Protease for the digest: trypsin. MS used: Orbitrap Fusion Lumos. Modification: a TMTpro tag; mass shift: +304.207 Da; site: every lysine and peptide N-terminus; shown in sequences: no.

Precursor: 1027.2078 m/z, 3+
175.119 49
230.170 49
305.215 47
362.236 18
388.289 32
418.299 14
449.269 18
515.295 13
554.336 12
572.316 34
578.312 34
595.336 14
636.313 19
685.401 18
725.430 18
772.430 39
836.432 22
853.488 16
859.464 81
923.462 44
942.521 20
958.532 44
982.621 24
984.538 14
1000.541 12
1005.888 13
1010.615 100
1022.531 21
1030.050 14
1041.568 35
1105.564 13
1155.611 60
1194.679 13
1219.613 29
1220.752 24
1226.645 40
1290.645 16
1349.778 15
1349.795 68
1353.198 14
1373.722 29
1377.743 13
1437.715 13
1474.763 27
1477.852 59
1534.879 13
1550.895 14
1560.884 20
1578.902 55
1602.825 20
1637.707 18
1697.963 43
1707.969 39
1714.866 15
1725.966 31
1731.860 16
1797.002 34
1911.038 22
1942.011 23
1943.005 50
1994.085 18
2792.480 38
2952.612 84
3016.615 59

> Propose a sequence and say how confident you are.
GSEKPLEQTFANM[+15.9949]VSSLGSGM[+15.9949]IR
Est. probability: 99%
Other candidates: none close

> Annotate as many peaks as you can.
b4 = 1010.615, y9-CH4SO = 859.464, b7 = 1349.795, b8 = 1477.852, b9 = 1578.902, y1 = 175.119, whole tag = 305.215, y10-CH4SO = 958.532, y9 = 923.462, y8-CH4SO = 772.430, b10-H2O = 1707.969, b11 = 1797.002, b3 = 578.312, y6-CH4SO = 572.316, b10 = 1725.966, y12-CH4SO = 1219.613, b6 = 1220.752, a4 = 982.621, b12 = 1911.038, y8 = 836.432, y10 = 1022.531, b9-H2O = 1560.884, y6 = 636.313, b1 = 362.236, y7-CH4SO = 685.401, b2 = 449.269, b13-CH4SO = 1994.085, y13-CH4SO = 1290.645, y5-CH4SO = 515.295, y11-CH4SO = 1105.564, y14-CH4SO = 1437.715, b5^2 = 554.336